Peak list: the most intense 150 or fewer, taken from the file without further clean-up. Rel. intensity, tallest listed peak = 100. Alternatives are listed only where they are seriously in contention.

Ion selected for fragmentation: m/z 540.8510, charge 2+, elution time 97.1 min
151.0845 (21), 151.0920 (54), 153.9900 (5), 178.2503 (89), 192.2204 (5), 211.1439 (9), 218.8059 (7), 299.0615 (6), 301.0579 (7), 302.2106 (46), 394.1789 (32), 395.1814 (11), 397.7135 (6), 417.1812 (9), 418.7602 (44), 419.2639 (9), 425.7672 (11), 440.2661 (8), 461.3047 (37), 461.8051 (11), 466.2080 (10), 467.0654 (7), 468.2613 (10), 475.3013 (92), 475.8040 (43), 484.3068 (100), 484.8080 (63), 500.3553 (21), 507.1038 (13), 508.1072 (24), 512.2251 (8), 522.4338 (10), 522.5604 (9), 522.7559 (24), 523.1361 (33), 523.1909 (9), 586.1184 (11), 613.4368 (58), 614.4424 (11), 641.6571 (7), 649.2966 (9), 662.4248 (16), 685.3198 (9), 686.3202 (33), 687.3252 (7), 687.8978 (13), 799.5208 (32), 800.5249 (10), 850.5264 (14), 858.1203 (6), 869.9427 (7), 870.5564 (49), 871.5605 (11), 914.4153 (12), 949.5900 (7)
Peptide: LPAWIRIVL (confidence 0.99)
Mods: none
Elemental formula: C54H89N13O10
Theoretical neutral mass: 1079.6855 Da
Precursor mass error: +1.8 ppm
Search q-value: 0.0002
Source protein: Focadhesin (FOCAD, Q5VW36)
Residues: 1256-1264
Taxon: Homo sapiens
Order not shown by the fragments: R6-I7
Labelled peaks:
500.3553	y4
613.4368	y5
799.5208	y6
870.5564	y7
484.3068	y8++
211.1439	b2
468.2613	b4
850.5264	b7
425.7672	b7++
949.5900	b8
475.3013	b8++
440.2661	a4
475.8040	b8++ M+1
484.8080	y8++ M+1
614.4424	y5 M+1
800.5249	y6 M+1
871.5605	y7 M+1

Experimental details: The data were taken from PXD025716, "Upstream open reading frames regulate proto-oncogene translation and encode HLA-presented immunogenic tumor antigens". The sample derives from Homo sapiens. Sample conditions: material: CD34-enriched hematopoietic progenitor cells from mobilized blood; clinical group: benign (no hematological malignancy); extract: HLA class I peptides (W6/32 immunoaffinity); method: nano-LC-MS/MS, Orbitrap Fusion Lumos, CID, positive. These peptides were analyzed without prior protease digestion. Frag. method: CID.